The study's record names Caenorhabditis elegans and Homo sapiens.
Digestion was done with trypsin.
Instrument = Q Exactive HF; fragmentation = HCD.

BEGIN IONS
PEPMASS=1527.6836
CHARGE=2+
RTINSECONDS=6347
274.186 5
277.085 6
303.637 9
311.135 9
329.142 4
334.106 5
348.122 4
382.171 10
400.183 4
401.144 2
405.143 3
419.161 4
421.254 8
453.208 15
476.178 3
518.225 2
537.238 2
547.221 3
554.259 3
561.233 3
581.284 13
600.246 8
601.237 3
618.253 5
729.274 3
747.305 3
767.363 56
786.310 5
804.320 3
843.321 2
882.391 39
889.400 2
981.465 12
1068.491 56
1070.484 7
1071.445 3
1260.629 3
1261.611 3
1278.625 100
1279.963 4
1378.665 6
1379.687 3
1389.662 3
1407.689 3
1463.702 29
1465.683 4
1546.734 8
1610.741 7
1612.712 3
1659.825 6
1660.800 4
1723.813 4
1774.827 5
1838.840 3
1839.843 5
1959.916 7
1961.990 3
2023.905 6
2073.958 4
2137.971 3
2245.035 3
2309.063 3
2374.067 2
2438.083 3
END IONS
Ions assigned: y2 = 274.186, y3 = 421.254, y4 = 581.284, y5 = 767.363, y6 = 882.391, y7 = 981.465, y8 = 1068.491, y10 = 1278.625, y12 = 1463.702, y13 = 1610.741, y14 = 1723.813, y15 = 1838.840, y17 = 2023.905, y18 = 2137.971, b3 = 329.142, b4 = 400.183, b6 = 618.253, b7 = 747.305, b8 = 804.320, y10-H2O = 1260.629, y10-NH3 = 1261.611, y11-NH3 = 1389.662, y13-CH4SO = 1546.734, y14-CH4SO = 1659.825, b3-H2O = 311.135, b4-H2O = 382.171, b5-H2O = 453.208, b6-CH4SO = 554.259, b6-H2O = 600.246, b7-H2O = 729.274, b8-H2O = 786.310, b11-NH3 = 1071.445, internal M[Oxidation]E = 277.085, internal M[Oxidation]EG = 334.106, internal AM[Oxidation]E = 348.122, internal AM[Oxidation]EG = 405.143, internal AAM[Oxidation]E = 419.161, y15 M+1 = 1839.843
Plausible peptides:
* EAQAAM[Oxidation]EGLNGQDLM[Oxidation]GQPISVDWC[Carbamidomethyl]FVR | confident
Monoisotopic mass: 3053.3681 Da
Matched intensity: 83%
Bond coverage: 19 of 26
Taxon: Homo sapiens
Stretches of unproven order: E1-Q3, A5-M6, G11-Q12, G16-Q17, P18-I19, V26-R27